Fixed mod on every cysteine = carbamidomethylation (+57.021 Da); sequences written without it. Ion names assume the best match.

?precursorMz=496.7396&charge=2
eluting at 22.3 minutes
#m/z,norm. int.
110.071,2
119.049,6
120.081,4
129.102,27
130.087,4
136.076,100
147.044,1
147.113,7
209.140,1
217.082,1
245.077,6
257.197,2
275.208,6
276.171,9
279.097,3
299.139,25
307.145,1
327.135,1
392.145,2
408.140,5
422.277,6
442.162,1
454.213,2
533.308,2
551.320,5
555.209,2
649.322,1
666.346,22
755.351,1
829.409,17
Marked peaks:
147.113 → y(1) +K
275.208 → y(2) +K
422.277 → y(3) +F
551.320 → y(4) +E
666.346 → y(5) +D
829.409 → y(6) +Y
327.135 → b(2) +YY
442.162 → b(3) +D
129.102 → y(1)-H2O
130.087 → y(1)-NH3
257.197 → y(2)-H2O
533.308 → y(4)-H2O
649.322 → y(5)-NH3
299.139 → a(2)
217.082 → DE-CO internal
245.077 → DE internal
276.171 → FK internal
279.097 → YD internal
392.145 → DEF internal
408.140 → YDE internal
555.209 → YDEF internal
120.081 → immonium F
136.076 → immonium Y
Putative IDs:
1. YYDEFKK (very strong, 99%)
Formula: C48H65N9O14; Error: -0.5 ppm; Matched intensity: 95%; Bonds covered: 6 of 6; Organism: Clostridioides difficile; Precursor neutral mass: 991.465 Da; Order not shown by the fragments: none

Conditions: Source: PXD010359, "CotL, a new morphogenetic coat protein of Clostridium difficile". In terms of species, the sample is from Clostridioides difficile 630. The sample: strain: 630; material: spores; extract: total spore proteins, urea 8 M. The protease here was trypsin. MS/MS on Q Exactive HF, fragmentation by HCD.